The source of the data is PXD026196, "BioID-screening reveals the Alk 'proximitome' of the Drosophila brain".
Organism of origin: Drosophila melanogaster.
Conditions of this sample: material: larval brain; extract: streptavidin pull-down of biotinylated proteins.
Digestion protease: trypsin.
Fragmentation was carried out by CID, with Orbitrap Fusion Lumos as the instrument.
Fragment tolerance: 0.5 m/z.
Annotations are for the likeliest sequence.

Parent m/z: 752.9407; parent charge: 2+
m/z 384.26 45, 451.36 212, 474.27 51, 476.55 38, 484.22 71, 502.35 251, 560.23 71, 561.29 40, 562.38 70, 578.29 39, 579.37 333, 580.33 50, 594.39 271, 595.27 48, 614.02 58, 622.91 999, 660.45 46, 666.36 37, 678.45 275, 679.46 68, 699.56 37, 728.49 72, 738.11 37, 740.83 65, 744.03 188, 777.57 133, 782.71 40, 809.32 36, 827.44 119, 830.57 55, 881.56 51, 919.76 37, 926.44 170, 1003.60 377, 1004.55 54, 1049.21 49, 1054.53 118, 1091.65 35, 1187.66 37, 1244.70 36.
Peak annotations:
451.36	y_1+
579.37	y_2+
678.45	y_3+
777.57	y_4+
1003.60	y_6+
1187.66	y_8+
594.39	y_8++
1244.70	y_9+
622.91	y_9++
728.49	b_7+
827.44	b_8+
926.44	b_9+
1054.53	b_10+
562.38	y_2-NH3+
660.45	y_3-H2O+
484.22	b_5-H2O+
474.27	a_5+
502.35	b_5+ or y_6++
744.03	parent-H2O++
580.33	y_2+ isotope
1004.55	y_6+ isotope
Suggested sequence: FIGPSPEVVQK[TMTpro], 0.99
Modifications: a TMTpro tag on K11
Elemental formula: C64[13C]7H114N14[15N]2O19
Error: +3.1 ppm
Share of listed intensity explained: 82%
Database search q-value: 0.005
Taxon: Drosophila melanogaster
Neutral mass: 1503.867 Da
Order not shown by the fragments: F1-I2, P4-S5, P6-E7